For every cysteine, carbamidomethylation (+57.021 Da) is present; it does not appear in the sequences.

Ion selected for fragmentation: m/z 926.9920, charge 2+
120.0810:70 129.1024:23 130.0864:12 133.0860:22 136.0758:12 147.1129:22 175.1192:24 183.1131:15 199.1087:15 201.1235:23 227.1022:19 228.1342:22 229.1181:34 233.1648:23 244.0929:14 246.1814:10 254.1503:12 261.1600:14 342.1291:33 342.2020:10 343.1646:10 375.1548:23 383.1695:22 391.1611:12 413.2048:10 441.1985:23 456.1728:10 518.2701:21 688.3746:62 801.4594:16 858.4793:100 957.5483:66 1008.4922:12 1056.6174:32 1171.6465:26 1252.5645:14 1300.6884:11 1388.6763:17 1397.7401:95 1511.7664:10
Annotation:
| m/z | ion |
|---|---|
| 175.1192 | y1 |
| 518.2701 | y4 |
| 688.3746 | y6 |
| 801.4594 | y7 |
| 858.4793 | y8 |
| 957.5483 | y9 |
| 1056.6174 | y10 |
| 1171.6465 | y11 |
| 1300.6884 | y12 |
| 1397.7401 | y13 |
| 229.1181 | b2 |
| 342.2020 | b3 |
| 201.1235 | a2 |
| 199.1087 | PE-CO internal |
| 227.1022 | PE internal |
| 228.1342 | IN internal |
| 342.1291 | PED internal |
| 343.1646 | DIN internal |
| 441.1985 | PEDV internal |
| 456.1728 | NPED internal |
Putative peptide: LDINPEDVVGIGITNQR [secure]
Elemental formula: C79H133N23O28
Calculated monoisotopic mass: 1851.9690 Da
Precursor error: +0.2 ppm
Bond coverage: 12 of 16
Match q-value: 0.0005
Order not shown by the fragments: L1-D2, G12-I13, T14-Q16

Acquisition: Species in the dataset: Spodoptera frugiperda and Trichoplusia ni. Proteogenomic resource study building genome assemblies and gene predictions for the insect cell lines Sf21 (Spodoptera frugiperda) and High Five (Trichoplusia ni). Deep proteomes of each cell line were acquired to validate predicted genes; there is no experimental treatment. Cleavage enzyme: trypsin. The software merged each recognised isotope cluster into one peak at charge 1.